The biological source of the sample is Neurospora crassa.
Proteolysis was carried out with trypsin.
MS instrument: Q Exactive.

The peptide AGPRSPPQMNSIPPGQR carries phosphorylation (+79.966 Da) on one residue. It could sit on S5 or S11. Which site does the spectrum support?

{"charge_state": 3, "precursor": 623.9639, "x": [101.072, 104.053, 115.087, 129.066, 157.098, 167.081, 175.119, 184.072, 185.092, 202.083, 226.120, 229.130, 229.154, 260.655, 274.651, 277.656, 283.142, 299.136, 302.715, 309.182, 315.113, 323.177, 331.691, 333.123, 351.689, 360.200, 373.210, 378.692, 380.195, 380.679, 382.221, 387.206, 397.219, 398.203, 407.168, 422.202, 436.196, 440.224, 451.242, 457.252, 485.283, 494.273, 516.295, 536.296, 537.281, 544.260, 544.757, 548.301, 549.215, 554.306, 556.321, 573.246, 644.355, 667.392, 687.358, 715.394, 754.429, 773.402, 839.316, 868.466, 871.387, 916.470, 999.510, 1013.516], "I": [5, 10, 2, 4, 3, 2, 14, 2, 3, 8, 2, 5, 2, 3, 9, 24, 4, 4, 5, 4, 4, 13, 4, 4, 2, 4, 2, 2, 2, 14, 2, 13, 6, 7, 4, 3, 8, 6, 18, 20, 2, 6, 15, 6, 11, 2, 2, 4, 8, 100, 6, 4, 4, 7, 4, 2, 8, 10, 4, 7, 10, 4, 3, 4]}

ion(s): b8²⁺ at 436.196, y7 at 754.429 and b8 at 871.387 | fits: S5 | does not fit: S11. Site: S5. Peptide: AGPRS[Phospho]PPQMNSIPPGQR.

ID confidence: 0.99
Fragment annotation:
a2: 101.072
imm M: 104.053
b2: 129.066
y1: 175.119
int NS-H2O: 184.072
int NS: 202.083
b3: 226.120
y4²⁺: 229.130
b6-H3PO4²⁺: 274.651
y5²⁺: 277.656
int PGQ: 283.142
int MNS-H2O: 315.113
b7-H3PO4²⁺: 323.177
int MNS: 333.123
y3: 360.200
int PPGQ: 380.195
b4: 382.221
b8-H3PO4²⁺: 387.206
b8²⁺: 436.196
y4-NH3: 440.224
b5-H3PO4: 451.242
y4: 457.252
y5-NH3: 537.281
b6-H3PO4: 548.301
b5: 549.215
y5: 554.306
y6: 667.392
y7: 754.429
b8-H3PO4: 773.402
y8: 868.466
b8: 871.387
y9: 999.510